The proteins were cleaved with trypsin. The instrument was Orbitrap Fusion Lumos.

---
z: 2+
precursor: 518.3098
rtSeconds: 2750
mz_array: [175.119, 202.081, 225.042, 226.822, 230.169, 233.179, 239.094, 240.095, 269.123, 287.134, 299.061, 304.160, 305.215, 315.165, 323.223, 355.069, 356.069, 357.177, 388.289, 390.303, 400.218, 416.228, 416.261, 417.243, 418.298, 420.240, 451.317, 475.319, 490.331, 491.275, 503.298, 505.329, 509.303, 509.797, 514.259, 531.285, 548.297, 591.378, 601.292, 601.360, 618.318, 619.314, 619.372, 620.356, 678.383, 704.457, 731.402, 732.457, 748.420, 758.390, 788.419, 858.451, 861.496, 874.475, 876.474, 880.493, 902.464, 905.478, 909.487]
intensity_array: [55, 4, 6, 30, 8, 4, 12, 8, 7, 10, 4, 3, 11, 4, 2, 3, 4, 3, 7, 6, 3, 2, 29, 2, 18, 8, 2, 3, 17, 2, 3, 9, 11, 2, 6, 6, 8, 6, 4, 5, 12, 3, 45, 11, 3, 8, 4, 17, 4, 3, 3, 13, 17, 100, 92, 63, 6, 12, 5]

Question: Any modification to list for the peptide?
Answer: Yes, the following: a TMTpro tag on the N-terminus.

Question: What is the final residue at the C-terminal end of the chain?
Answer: The residue is arginine (R).

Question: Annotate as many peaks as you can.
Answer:
mz,ion
175.119,y1
416.261,y4
531.285,y5
618.318,y6
418.298,b1
505.329,b2
620.356,b3
748.420,b5
861.496,b6
514.259,y5-NH3
601.292,y6-NH3
390.303,a1
509.303,parent-H2O²⁺
509.797,parent-NH3²⁺
357.177,int. DGAL
305.215,cleaved tag

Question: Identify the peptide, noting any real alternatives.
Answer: {"(tmtpro)-LSDGALR": 0.90}